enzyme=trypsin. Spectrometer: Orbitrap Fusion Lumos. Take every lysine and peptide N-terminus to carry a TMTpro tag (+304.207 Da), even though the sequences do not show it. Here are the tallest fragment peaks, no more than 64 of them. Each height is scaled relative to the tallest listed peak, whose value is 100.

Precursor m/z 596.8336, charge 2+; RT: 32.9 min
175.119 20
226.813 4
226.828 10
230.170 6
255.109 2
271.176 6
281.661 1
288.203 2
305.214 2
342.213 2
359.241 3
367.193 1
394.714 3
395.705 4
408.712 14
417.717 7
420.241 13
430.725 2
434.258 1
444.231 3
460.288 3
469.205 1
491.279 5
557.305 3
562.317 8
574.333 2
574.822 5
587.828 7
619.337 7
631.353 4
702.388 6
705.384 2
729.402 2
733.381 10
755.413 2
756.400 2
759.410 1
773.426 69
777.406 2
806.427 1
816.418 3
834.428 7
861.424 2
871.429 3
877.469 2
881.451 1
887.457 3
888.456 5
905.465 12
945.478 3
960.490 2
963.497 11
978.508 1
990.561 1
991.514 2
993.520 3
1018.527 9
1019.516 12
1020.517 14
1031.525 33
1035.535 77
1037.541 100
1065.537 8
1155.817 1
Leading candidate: DAAGNTALR
ID confidence: very strong, 99%
Theoretical neutral mass: 1191.6532 Da; Bond coverage: 8 of 8; Measured neutral mass: 1191.653 Da; Order not shown by the fragments: none
Ion assignments:
y1: 175.119
y2-NH3: 271.176
y2: 288.203
cleaved tag: 305.214
y3-NH3: 342.213
y3: 359.241
b1: 420.241
y4: 460.288
b2: 491.279
y5-NH3: 557.305
b3: 562.317
y5: 574.333
prec-H2O^2: 587.828
b4: 619.337
y6: 631.353
y7: 702.388
a5: 705.384
b5: 733.381
y8-H2O: 755.413
y8-NH3: 756.400
y8: 773.426
b6-H2O: 816.418
b6: 834.428
a7: 877.469
b7-H2O: 887.457
b7: 905.465